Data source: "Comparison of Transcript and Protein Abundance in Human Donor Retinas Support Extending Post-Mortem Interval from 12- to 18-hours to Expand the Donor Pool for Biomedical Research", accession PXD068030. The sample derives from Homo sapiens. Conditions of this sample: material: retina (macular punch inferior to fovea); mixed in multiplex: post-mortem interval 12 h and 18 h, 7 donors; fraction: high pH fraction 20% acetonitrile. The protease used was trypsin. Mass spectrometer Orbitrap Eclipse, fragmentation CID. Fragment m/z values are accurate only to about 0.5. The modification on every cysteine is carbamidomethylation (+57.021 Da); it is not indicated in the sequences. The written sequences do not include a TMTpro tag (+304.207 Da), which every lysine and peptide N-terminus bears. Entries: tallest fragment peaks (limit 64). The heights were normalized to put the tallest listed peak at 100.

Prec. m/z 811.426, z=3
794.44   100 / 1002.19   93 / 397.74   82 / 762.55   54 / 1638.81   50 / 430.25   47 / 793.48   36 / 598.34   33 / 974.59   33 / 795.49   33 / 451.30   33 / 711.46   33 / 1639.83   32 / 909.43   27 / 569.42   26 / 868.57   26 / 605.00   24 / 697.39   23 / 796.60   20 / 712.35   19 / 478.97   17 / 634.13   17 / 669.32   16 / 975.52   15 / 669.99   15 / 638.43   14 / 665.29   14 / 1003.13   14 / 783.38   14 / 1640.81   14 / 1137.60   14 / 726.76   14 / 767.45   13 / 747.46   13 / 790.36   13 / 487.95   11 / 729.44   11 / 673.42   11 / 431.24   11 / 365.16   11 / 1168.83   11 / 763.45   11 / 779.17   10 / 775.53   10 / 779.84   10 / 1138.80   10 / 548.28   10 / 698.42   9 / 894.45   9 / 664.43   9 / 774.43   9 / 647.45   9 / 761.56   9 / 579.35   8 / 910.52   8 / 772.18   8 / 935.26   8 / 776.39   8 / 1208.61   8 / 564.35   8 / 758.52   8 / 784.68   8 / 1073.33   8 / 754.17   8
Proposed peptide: GTPITTVYAEDADPPGLPASR
Assignment confidence: almost certain, 99%
Runners-up: nothing close
PTMs: only the fixed ones
Share of listed intensity explained: 59%
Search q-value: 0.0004
Precursor neutral mass: 2431.256 Da
Order not shown by the fragments: G1-I4, P15-L17, P18-R21
Interpreted peaks:
430.25	y4
697.39	y7
794.44	y8
397.74	y8 2+
909.43	y9
548.28	y11 2+
779.84	y15 2+
673.42	b4
774.43	b5
974.59	b7
487.95	b7 2+
1137.60	b8
1208.61	b9
605.00	b9 2+
669.32	b10 2+
726.76	b11 2+
762.55	b12 2+
1638.81	b13
868.57	b14 2+
1002.19	b17 2+
754.17	b12-NH3 2+
431.24	y4 13C
698.42	y7 13C
795.49	y8 13C
910.52	y9 13C
975.52	b7 13C
1639.83	b13 13C